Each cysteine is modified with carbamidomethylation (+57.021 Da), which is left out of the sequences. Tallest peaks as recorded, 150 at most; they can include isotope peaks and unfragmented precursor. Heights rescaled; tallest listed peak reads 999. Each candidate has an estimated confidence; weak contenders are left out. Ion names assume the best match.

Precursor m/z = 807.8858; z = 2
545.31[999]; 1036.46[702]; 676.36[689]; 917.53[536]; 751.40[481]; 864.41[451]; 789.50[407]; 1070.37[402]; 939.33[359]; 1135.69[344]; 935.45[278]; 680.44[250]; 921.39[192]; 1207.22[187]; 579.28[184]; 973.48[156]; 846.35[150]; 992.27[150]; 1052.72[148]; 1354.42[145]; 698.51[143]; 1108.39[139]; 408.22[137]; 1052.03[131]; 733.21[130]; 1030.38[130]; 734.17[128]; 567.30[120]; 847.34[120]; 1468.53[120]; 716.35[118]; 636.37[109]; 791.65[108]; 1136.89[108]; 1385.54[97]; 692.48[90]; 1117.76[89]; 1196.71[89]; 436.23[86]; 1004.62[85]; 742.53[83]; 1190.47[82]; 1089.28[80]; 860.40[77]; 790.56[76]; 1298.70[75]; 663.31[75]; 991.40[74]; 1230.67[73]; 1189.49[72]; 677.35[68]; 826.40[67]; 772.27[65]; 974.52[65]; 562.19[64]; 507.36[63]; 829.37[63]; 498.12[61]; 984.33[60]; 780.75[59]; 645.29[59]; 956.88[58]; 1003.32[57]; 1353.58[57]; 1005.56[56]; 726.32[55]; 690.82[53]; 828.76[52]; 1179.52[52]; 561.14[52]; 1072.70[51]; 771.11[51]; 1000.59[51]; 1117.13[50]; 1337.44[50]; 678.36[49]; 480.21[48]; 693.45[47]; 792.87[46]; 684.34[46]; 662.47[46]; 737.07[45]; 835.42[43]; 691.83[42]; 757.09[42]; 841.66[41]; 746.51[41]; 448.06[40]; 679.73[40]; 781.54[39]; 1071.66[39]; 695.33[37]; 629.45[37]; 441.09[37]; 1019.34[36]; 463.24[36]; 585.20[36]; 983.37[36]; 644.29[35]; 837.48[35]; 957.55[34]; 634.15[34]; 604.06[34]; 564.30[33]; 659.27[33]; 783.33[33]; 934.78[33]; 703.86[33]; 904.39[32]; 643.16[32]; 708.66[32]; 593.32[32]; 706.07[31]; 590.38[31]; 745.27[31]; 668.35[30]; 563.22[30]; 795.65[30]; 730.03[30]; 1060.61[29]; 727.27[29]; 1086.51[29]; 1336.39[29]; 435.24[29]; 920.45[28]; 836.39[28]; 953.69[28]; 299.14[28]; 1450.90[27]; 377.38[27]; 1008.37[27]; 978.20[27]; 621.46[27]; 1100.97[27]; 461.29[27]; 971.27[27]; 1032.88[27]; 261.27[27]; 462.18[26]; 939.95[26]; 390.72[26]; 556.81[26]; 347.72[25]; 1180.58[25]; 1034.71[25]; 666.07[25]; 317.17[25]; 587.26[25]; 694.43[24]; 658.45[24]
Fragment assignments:
  261.27 y2
  408.22 y3
  507.36 y4
  636.37 y5
  864.41 y7
  935.45 y8
  1036.46 y9
  1135.69 y10
  1298.70 y11
  1385.54 y12
  317.17 b3
  480.21 b4
  579.28 b5
  680.44 b6
  1108.39 b10
  1354.42 b12
  1468.53 b13
  299.14 b3-H2O
  463.24 b4-NH3
  561.14 b5-H2O
  562.19 b5-NH3
  663.31 b6-NH3
  1189.49 b11-H2O
  1190.47 b11-NH3
  733.21 b7-H2O or y6-H2O
  751.40 y6 or b7
  846.35 b8-H2O or y7-H2O
  563.22 b5-NH3 M+1
  1136.89 y10 M+1
Sequences that fit: {"DNSYVTALDEVFNK": "99%"}
Monoisotopic mass: 1613.7573 Da | Precursor error: -0.2 ppm | Bond coverage: 11 of 13 | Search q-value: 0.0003 | Order taken from the database: D1-N2, L8-D9

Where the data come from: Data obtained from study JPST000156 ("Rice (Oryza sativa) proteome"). Taxon: Oryza sativa. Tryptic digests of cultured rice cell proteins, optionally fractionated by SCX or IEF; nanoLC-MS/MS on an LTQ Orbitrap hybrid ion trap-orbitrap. The sample: material: undifferentiated cultured cells; extract: tryptic digest. enzyme=trypsin. The spectra were recorded on LTQ Orbitrap. Fragment m/z values are accurate only to about 0.5.